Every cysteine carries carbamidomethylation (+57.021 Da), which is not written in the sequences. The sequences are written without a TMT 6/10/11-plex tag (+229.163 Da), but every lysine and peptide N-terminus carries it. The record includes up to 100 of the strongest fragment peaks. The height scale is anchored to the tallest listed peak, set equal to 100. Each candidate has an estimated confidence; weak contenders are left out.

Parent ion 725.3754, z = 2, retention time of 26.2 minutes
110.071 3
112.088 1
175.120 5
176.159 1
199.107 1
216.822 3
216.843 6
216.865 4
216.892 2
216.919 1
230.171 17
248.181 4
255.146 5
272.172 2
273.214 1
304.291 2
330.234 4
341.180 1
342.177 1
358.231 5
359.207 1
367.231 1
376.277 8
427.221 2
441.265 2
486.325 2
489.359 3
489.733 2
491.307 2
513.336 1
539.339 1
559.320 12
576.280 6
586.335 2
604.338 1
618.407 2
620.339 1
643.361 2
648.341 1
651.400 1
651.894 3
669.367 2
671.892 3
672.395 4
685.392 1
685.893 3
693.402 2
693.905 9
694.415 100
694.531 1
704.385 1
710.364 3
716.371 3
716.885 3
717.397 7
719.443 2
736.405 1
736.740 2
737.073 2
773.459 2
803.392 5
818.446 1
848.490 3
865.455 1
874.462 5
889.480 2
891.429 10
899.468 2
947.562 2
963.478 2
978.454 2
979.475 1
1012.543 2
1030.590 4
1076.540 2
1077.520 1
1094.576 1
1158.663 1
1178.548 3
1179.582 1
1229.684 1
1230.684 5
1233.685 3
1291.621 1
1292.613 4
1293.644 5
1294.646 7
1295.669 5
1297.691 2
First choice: GSSDSLDSLSPR
ID confidence: fairly confident
Mods: only the fixed ones | Cleavages seen: 7 of 11 | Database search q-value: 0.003 | Source protein: Neurabin-1 (Ppp1r9a, O35867) | Precursor neutral mass: 1448.736 Da
Identified fragments: 175.120 y1, 272.172 y2, 359.207 y3, 559.320 y5, 874.462 y8, 1076.540 y10, 576.280 b4, 891.429 b7, 978.454 b8, 255.146 y2-NH3, 342.177 y3-NH3, 716.371 precursor-H2O^2, 112.088 imm. R-NH3, 230.171 intact tag

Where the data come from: The sample comes from Rattus norvegicus. Recorded for this sample: material: adenohypophysis; multiplexed conditions: negative control and GnRH (gonadorelin) treated. Proteolysis: trypsin. Fragmentation by HCD; spectra measured on Q Exactive HF.